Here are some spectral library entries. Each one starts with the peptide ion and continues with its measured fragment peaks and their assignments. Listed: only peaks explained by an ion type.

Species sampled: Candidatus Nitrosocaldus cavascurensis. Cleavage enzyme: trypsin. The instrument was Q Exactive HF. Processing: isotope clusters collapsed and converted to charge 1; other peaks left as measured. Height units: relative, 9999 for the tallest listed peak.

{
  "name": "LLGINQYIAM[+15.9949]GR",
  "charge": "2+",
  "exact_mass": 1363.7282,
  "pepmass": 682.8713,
  "peaks": [[284.197,9999,"b3"],[904.463,9662,"y8-CH4SO"],[968.461,9076,"y8"],[199.180,8617,"a2"],[726.360,7245,"y6"],[1138.566,6816,"y10"],[1074.568,6420,"y10-CH4SO"],[563.297,5414,"y5"],[450.212,5375,"y4"],[227.175,5039,"b2"],[662.361,4087,"y6-CH4SO"],[854.416,3527,"y7"],[143.118,3022,"int(LG-CO)"],[790.420,2510,"y7-CH4SO"],[243.109,1810,"int(NQ)"],[386.215,1730,"y4-CH4SO"],[499.299,1622,"y5-CH4SO"],[232.140,1546,"y2"],[379.175,1132,"y3"],[406.171,895,"int(NQY)"],[398.240,871,"int(LGIN)"],[285.155,822,"int(GIN)"],[175.119,812,"y1"],[171.112,701,"int(LG)"],[951.431,623,"y8-NH3"],[1081.546,618,"y9"],[228.134,577,"int(IN)"],[622.356,557,"b6-NH3"],[519.253,553,"int(INQY)"],[494.296,526,"b5-NH3"],[837.395,471,"y7-NH3"],[1121.535,471,"y10-NH3"]]
}
Estimated confidence: secure